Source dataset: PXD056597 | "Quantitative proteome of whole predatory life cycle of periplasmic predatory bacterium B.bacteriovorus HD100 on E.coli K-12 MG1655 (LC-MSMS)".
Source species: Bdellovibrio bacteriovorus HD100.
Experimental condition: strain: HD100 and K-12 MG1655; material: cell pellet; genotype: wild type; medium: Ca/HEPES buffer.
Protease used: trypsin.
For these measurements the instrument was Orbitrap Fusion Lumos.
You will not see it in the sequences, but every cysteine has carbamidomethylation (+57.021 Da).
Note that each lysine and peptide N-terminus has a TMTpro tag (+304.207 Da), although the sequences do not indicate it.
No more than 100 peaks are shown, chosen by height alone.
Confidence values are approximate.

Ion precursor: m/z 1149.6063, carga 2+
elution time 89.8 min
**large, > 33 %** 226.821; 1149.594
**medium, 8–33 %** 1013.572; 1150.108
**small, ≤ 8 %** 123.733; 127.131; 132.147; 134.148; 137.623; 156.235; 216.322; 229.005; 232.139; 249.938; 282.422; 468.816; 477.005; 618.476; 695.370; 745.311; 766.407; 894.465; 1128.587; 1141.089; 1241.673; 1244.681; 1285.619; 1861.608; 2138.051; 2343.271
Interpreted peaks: y9 = 1013.572; y2 = 232.139; b5 = 894.465; b3 = 695.370; reporter = 134.148; y11 = 1241.673; y10 = 1128.587; b8 = 1285.619; b4 = 766.407; reporter = 127.131; p-NH3^2 = 1141.089; reporter = 132.147
Peptide call: ENFAQYLDNAQLIIEGR
Reliability: 90%
Modifications: only the fixed ones; Elemental formula: C96[13C]7H161N25[15N]2O32; Explained intensity: 27%; Backbone bonds with an ion: 7 of 16; Taxon: Bdellovibrio bacteriovorus; Neutral mass: 2297.198 Da; Residues the ladder does not order: E1-F3, N9-E15, G16-R17